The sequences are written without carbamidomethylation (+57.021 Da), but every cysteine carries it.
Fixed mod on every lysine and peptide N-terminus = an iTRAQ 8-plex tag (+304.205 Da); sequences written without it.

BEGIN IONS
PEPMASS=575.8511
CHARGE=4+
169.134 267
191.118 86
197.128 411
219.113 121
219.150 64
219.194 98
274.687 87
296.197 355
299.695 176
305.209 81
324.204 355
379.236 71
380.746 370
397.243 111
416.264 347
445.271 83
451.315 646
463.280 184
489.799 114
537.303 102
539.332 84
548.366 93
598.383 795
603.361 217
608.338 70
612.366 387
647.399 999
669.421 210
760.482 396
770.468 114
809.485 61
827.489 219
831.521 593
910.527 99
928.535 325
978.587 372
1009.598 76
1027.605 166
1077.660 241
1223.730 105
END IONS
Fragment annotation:
ion	m/z
b4	647.40
y2	598.38
y1	451.32
b6	831.52
int. VP	197.13
b5	760.48
y9^2	612.37
b7	978.59
int. VPV	296.20
y6	928.54
int. VP-CO	169.13
b8	1077.66
y5	827.49
y9-H2O^2	603.36
y3	669.42
b2	463.28
y2^2	299.70
y7	1027.61
int. AF	219.11
y4	770.47
int. PVVT	397.24
y9	1223.73
y6-H2O	910.53
a3	548.37
int. AF-CO	191.12
b2-H2O	445.27
intact tag	305.21
y7-H2O	1009.60
y5-H2O	809.49
ID: GTLALAFVPVVTGTAFK
P(correct): 99%
Close rivals: n/a
Error: -0.5 ppm | Intensity explained: 82% | Backbone bonds with an ion: 13 of 16 | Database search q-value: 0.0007 | Order taken from the database: G1-T2, L3-A4, P9-V10

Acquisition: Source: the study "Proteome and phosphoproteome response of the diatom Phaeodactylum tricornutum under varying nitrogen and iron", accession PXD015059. In terms of species, the sample is from Phaeodactylum tricornutum. Sample details: material: cells. The digesting enzyme was trypsin. Instrument = LTQ Orbitrap Velos.